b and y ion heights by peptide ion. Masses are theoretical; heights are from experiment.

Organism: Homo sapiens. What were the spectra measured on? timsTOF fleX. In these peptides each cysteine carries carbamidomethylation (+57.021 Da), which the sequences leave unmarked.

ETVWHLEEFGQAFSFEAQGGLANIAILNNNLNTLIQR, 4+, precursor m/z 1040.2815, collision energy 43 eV
303.178 (37%) y2
416.262 (43%) y3
529.346 (53%) y4
543.307 (63%) y9^2
600.328 (41%) y10^2
630.393 (54%) y5
656.870 (44%) y11^2
678.815 (90%) b11^2
713.412 (94%) y12^2
714.333 (45%) b12^2
744.436 (38%) y6
748.931 (52%) y13^2
766.388 (41%) b6
787.867 (50%) b13^2
831.383 (79%) b14^2
857.520 (37%) y7
895.431 (48%) b7
898.013 (31%) y16^2
954.555 (44%) y17^2
969.439 (97%) b16^2
971.563 (47%) y8
983.066 (58%) y18^2
1004.957 (64%) b17^2
1011.576 (56%) y19^2
1024.473 (38%) b8
1068.987 (50%) b18^2
1075.606 (46%) y20^2
1085.606 (19%) y9
1097.497 (34%) b19^2
1111.124 (39%) y21^2
1171.542 (49%) b9
1175.646 (40%) y22^2
1182.550 (62%) b21^2
1199.649 (100%) y10
1218.069 (54%) b22^2
1228.563 (37%) b10
1249.180 (55%) y23^2
1275.090 (70%) b23^2
1292.696 (53%) y24^2
1312.733 (11%) y11
1331.632 (32%) b24^2
1356.622 (54%) b11
1423.693 (17%) b26^2
1425.817 (62%) y12
1427.659 (22%) b12
1574.727 (21%) b13

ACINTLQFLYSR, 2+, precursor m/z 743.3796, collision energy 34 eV
232.075 (36%) b2
262.151 (55%) y2
345.159 (54%) b3
425.214 (62%) y3
538.298 (27%) y4
560.250 (50%) b5
685.367 (8%) y5
801.392 (33%) b7
813.425 (31%) y6
926.509 (40%) y7
948.461 (100%) b8
1027.557 (53%) y8
1061.545 (40%) b9
1141.600 (69%) y9
1224.608 (7%) b10
1311.640 (35%) b11

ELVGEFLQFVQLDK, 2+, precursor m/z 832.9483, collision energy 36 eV
342.202 (60%) b3
375.224 (21%) y3
503.282 (45%) y4
528.266 (79%) b5
602.351 (57%) y5
749.419 (46%) y6
877.478 (50%) y7
916.477 (100%) b8
990.562 (11%) y8
1063.546 (52%) b9
1137.630 (37%) y9
1518.784 (33%) b13

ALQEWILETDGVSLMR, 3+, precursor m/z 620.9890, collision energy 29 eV
506.276 (34%) y4
605.344 (68%) y5
628.309 (40%) b5
662.365 (35%) y6
741.393 (33%) b6
777.392 (20%) y7
838.919 (100%) y14^2
854.477 (32%) b7
878.440 (55%) y8
983.520 (44%) b8
1120.567 (16%) y10

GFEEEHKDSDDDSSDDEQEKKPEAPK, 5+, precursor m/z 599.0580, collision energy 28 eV
205.097 (89%) b2
244.166 (42%) y2
334.140 (74%) b3
463.182 (32%) b4
463.769 (43%) y8^2
527.798 (100%) y9^2
541.298 (75%) y5
587.736 (68%) b10^2
592.320 (45%) y10^2
645.249 (66%) b11^2
649.833 (59%) y11^2
669.393 (34%) y6
702.763 (81%) b12^2
707.346 (92%) y12^2
729.284 (35%) b6
746.279 (60%) b13^2
750.862 (97%) y13^2
789.795 (83%) b14^2
794.378 (65%) y14^2
797.488 (43%) y7
847.308 (71%) b15^2
851.892 (62%) y15^2
904.822 (64%) b16^2
909.405 (53%) y16^2
966.919 (39%) y17^2
1054.589 (8%) y9

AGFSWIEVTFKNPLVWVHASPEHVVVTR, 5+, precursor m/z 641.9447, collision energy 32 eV
363.166 (9%) b4
375.235 (56%) y3
474.303 (52%) y4
547.801 (27%) y10^2
573.372 (35%) y5
616.331 (100%) y11^2
633.830 (65%) b11^2
665.865 (71%) y12^2
710.431 (65%) y6
758.905 (47%) y13^2
808.439 (75%) y14^2
845.454 (35%) b15^2
864.981 (62%) y15^2
913.507 (9%) y16^2
936.526 (75%) y8
938.493 (46%) b16^2
1023.558 (41%) y9
1094.595 (61%) y10
1158.634 (69%) y20^2
1231.654 (40%) y11
1330.723 (39%) y12

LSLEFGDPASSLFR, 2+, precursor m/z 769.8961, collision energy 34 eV
314.207 (40%) b3
322.187 (65%) y2
435.271 (38%) y3
443.250 (58%) b4
522.303 (52%) y4
590.318 (90%) b5
609.336 (41%) y5
647.340 (48%) b6
680.373 (25%) y6
762.367 (84%) b7
777.425 (86%) y7
892.452 (46%) y8
930.457 (30%) b9
949.474 (100%) y9
1017.489 (40%) b10
1096.542 (42%) y10
1225.585 (5%) y11